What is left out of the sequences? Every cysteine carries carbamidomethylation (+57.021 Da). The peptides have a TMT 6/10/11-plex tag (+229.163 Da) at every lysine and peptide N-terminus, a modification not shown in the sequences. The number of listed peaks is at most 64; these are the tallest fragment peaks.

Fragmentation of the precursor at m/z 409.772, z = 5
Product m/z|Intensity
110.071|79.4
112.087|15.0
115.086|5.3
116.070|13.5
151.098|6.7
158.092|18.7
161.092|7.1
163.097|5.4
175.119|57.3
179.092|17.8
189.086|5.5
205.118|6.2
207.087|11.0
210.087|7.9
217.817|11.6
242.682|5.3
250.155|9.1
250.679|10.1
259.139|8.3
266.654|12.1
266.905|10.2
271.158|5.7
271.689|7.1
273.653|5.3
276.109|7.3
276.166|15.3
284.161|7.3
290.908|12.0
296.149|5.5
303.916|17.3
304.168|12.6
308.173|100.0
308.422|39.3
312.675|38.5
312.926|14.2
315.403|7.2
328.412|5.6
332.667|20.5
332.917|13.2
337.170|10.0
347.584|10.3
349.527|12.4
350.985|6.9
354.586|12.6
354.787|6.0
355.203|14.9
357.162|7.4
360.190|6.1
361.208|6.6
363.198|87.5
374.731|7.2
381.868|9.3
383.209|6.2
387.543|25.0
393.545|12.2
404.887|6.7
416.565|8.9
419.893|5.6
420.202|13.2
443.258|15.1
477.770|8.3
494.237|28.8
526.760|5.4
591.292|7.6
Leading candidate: RRHS[Phospho]HS[Phospho]HS[Phospho]PMSTR
ID confidence: high, 95%
Other contenders: nothing close
Molecular formula: C70[13C]4H125N29[15N]O30P3S; Calculated monoisotopic mass: 2043.8216 Da; Backbone bonds with an ion: 7 of 12; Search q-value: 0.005; Protein's organism: Homo sapiens; Precursor neutral mass: 2043.824 Da
Annotation:
110.071: immonium H
112.087: immonium R-NH3
158.092: y1-NH3
175.119: y1
259.139: y2-NH3
271.689: b2²⁺
276.166: y2
296.149: y5²⁺
354.787: y8³⁺
363.198: y3
374.731: b4-H3PO4²⁺
443.258: b5-H3PO4²⁺
494.237: y4
526.760: b6-H3PO4²⁺
591.292: y5

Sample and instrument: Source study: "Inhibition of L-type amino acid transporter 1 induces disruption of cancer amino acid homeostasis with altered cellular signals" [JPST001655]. Sample species: Homo sapiens. Sample conditions: material: biliary tract cancer cells; strain: KKU-100; time: 15 min; extract: Fe(III)-IMAC phosphopeptide enrichment. Peptides were produced with trypsin as the protease. The peptides were measured on Q Exactive.